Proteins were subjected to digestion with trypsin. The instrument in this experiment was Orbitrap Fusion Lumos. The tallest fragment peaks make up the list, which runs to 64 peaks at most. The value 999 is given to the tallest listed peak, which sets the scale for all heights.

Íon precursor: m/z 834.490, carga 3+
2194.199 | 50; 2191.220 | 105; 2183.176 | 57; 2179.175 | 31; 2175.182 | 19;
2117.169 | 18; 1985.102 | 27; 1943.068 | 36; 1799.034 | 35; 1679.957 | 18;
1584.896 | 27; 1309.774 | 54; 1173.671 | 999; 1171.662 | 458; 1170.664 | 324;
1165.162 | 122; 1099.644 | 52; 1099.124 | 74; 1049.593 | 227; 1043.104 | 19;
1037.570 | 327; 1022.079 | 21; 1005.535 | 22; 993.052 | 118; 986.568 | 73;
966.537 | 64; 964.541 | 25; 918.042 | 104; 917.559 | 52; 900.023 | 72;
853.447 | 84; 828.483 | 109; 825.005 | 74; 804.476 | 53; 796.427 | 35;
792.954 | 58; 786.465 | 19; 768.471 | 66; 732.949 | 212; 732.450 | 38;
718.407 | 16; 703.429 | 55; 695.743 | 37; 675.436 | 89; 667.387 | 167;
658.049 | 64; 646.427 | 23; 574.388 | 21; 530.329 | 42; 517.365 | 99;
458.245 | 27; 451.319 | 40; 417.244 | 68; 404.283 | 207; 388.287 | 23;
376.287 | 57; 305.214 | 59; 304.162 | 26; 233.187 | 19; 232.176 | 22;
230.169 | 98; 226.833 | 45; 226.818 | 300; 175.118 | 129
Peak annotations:
175.12 → y(1)
304.16 → y(2)
305.21 → tag ion
376.29 → a(1)
404.28 → b(1)
417.24 → y(3)
517.37 → b(2)
530.33 → y(4)
574.39 → b(3)
667.39 → y(5)
675.44 → b(7)^2+
703.43 → b(4)
732.95 → b(8)^2+
768.47 → b(9)^2+
786.47 → b(5)-H2O
792.95 → y(11)^2+
796.43 → y(6)
804.48 → b(5)
825.01 → b(10)^2+
828.48 → precursor-H2O^3+
853.45 → y(7)
900.02 → y(13)^2+
917.56 → b(6)
918.04 → b(12)^2+
964.54 → y(14)^2+
966.54 → y(8)
986.57 → b(13)^2+
993.05 → y(15)^2+
1037.57 → y(9)
1043.10 → b(14)^2+
1049.59 → y(16)^2+
1099.64 → b(15)^2+
1584.90 → y(11)
1679.96 → y(12)-H2O
1799.03 → y(13)
1985.10 → y(15)
Leading candidate: [TMTpro]-VLGETIK[TMTpro]DALGEHILER - 99%
Mods: a TMTpro tag on the N-terminus and a TMTpro tag on K7 | Elemental formula: C99[13C]14H191N25[15N]4O33 | Calculated mass: 2500.4510 Da | Backbone bonds with an ion: 16 of 16 | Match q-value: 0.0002 | Residues the ladder does not order: none